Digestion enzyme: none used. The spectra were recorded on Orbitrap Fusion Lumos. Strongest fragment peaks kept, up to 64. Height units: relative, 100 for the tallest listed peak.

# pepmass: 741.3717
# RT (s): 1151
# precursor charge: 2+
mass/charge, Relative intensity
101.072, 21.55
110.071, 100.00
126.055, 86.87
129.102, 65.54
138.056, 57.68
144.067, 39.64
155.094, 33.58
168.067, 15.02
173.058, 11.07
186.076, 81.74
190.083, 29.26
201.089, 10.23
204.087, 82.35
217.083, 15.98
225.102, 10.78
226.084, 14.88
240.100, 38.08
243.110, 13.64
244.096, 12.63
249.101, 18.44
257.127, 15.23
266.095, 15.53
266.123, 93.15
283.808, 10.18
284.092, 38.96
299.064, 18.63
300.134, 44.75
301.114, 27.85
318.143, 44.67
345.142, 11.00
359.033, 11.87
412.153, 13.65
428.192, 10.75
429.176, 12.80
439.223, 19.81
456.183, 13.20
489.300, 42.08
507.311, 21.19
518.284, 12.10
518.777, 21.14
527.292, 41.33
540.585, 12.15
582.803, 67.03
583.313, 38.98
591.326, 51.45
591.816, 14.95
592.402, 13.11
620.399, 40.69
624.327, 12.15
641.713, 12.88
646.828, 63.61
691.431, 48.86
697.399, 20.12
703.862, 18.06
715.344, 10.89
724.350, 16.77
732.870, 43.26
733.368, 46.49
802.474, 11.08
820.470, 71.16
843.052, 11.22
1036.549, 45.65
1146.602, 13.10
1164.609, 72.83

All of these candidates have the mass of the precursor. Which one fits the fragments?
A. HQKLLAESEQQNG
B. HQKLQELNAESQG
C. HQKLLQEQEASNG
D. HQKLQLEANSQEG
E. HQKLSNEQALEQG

The answer is A, HQKLLAESEQQNG.

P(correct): 99%
Assignments: 190.083 y2, 318.143 y3, 266.123 b2, 507.311 b4, 620.399 b5, 691.431 b6, 820.470 b7, 1036.549 b9, 518.777 b9²⁺, 1164.609 b10, 582.803 b10²⁺, 646.828 b11²⁺, 703.862 b12²⁺, 173.058 y2-NH3, 300.134 y3-H2O, 301.114 y3-NH3, 428.192 y4-H2O, 429.176 y4-NH3, 249.101 b2-NH3, 489.300 b4-H2O, 802.474 b7-H2O, 1146.602 b10-H2O, 732.870 parent-NH3²⁺, 201.089 internal AE, 217.083 internal ES, 243.110 internal QN, 257.127 internal QQ, 345.142 internal SEQ, 101.072 Q immonium, 110.071 H immonium, 733.368 parent-NH3²⁺+i